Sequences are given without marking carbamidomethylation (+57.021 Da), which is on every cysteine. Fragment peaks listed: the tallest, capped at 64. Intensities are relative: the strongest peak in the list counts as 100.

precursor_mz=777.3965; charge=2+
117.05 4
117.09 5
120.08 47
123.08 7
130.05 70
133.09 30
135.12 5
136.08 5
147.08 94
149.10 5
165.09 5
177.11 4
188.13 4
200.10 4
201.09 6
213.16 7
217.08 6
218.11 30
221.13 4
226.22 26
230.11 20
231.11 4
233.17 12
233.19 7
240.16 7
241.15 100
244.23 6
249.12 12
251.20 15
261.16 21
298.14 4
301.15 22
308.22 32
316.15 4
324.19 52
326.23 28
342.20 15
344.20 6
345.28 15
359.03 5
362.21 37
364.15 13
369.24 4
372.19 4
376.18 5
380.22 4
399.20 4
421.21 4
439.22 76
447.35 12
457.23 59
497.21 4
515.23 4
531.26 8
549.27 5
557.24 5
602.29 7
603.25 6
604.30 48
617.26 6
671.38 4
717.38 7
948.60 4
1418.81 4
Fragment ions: y1 +Q = 147.08, y2 +A = 218.11, b2 +[Formyl]-IV = 241.15, b3 +T = 342.20, b4 +D = 457.23, b5 +F = 604.30, b6 +L = 717.38, y1-NH3 = 130.05, y2-H2O = 200.10, y2-NH3 = 201.09, y4-H2O = 399.20, b3-H2O = 324.19, b4-H2O = 439.22, a2 = 213.16, internal TD = 217.08, internal TF-CO = 221.13, internal TQ = 230.11, internal TF-H2O = 231.11, internal FL-CO = 233.17, internal TF = 249.12, internal FL = 261.16, internal VTD-H2O = 298.14, internal TQA = 301.15, internal VTD = 316.15, internal TDF = 364.15, internal TQAA = 372.19, internal DFL = 376.18, internal ATFT = 421.21, imm F = 120.08
Sequence: [Formyl]-IVTDFLATFTQAAQ
Estimated probability: 90%
Modifications: formylation on the N-terminus
Elemental formula: C71H108N16O23
Mass error: +0.7 ppm
Explained intensity: 69%
Backbone bonds with an ion: 7 of 13
From protein: ATP synthase subunit alpha (LOC118265881, A0A2H1W1X7)
Species: Spodoptera frugiperda
Precursor neutral mass: 1552.778 Da
Order not shown by the fragments: I1-V2, A7-A12

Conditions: The study covers Spodoptera frugiperda and Trichoplusia ni. Proteins were proteolysed with trypsin. Fragment m/z values are singly charged equivalents where a charge could be assigned, and as recorded otherwise.